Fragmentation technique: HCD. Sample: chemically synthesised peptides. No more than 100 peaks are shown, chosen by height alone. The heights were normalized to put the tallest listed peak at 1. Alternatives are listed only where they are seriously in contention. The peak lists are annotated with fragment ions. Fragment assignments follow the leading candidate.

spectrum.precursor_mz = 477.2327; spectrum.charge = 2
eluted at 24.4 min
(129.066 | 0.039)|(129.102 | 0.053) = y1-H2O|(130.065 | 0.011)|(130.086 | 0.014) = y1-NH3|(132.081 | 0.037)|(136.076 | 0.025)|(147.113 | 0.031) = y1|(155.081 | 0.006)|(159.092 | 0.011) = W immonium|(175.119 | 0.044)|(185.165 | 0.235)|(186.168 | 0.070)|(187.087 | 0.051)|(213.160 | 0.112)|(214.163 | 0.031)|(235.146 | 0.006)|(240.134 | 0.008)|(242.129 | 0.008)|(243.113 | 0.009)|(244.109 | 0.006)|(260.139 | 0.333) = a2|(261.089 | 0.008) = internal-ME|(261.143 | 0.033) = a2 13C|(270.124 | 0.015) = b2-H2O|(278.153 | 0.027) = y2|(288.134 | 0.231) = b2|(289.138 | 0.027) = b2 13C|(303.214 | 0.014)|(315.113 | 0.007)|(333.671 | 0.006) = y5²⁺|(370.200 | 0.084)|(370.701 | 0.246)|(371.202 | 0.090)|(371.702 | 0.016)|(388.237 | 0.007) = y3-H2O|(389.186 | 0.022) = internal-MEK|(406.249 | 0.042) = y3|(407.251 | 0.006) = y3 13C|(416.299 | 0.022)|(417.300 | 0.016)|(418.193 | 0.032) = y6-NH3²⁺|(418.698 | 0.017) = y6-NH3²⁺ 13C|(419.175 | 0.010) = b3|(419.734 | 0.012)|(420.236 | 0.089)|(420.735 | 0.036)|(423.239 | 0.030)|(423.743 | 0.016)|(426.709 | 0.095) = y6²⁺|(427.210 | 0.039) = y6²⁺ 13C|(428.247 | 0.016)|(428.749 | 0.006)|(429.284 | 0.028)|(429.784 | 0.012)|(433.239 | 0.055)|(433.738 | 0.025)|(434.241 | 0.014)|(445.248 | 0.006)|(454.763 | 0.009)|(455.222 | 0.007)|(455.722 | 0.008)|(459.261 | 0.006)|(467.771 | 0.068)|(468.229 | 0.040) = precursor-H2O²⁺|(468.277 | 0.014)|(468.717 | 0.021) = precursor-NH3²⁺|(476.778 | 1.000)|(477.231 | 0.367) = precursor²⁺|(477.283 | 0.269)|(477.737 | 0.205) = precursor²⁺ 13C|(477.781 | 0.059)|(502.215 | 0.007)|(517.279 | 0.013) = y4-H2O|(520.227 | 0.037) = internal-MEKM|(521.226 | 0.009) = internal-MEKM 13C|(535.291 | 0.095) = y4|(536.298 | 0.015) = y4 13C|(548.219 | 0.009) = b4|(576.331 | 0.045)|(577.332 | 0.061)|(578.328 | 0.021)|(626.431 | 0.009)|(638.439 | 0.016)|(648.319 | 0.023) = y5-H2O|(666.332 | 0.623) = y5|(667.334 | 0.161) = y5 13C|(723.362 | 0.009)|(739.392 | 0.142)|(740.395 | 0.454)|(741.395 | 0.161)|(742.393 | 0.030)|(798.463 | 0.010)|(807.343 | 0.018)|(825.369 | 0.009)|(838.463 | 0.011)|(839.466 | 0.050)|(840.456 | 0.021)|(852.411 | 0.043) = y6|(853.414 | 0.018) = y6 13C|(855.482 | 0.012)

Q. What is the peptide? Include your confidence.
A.
1) TWMEKMK (0.99)
Likely also present: LVYC(cam)LKR [z=2] - 175.119: y1 | 213.160: b2 | 303.214: y2 | 416.299: y3 | 576.331: y4 | 739.392: y5 | 838.463: y6